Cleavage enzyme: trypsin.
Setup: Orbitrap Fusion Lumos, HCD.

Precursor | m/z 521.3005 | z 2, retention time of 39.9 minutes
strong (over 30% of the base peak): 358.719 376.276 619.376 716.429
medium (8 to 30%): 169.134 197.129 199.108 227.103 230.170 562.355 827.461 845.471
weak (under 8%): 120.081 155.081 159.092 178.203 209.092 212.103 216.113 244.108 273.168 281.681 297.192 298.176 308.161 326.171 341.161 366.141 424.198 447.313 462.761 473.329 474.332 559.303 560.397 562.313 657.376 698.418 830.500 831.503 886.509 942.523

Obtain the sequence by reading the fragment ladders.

Precursor neutral mass is 1040.586 Da (m/z 521.3005, charge state 2+).

y series, C-terminal end first, starting from the mass of water plus a proton (19.018):
y1 376.276: +357.258 = K(+229.16)
y2 562.355: +186.079 = W
y3 619.376: +57.021 = G
y4 716.429: +97.053 = P
y5 845.471: +129.042 = E
y6 942.523: +97.052 = P
From the last y ion to the whole peptide (MH+): 99.07 = V

Start at 1.007 (a proton) and follow the b series from the N-terminus:
b2 197.129: +196.122 = a gap, perhaps P + V
b3 326.171: +129.042 = E

Peptide match VPEPGWK(+229.16); calc. mass 1040.586 Da.

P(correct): 99%
Fragment annotation:
- int PG, 155.081
- Imm-W, 159.092
- a2, 169.134
- b2, 197.129
- int PE-CO, 199.108
- int PE-H2O, 209.092
- int GW-CO, 216.113
- int PE, 227.103
- tag ion, 230.170
- int GW, 244.108
- a3, 298.176
- b3-H2O, 308.161
- b3, 326.171
- int PGW, 341.161
- y4^2, 358.719
- y1, 376.276
- y6-H2O^2, 462.761
- y2, 562.355
- y3, 619.376
- y4-H2O, 698.418
- y4, 716.429
- y5-H2O, 827.461
- y5, 845.471
- y6, 942.523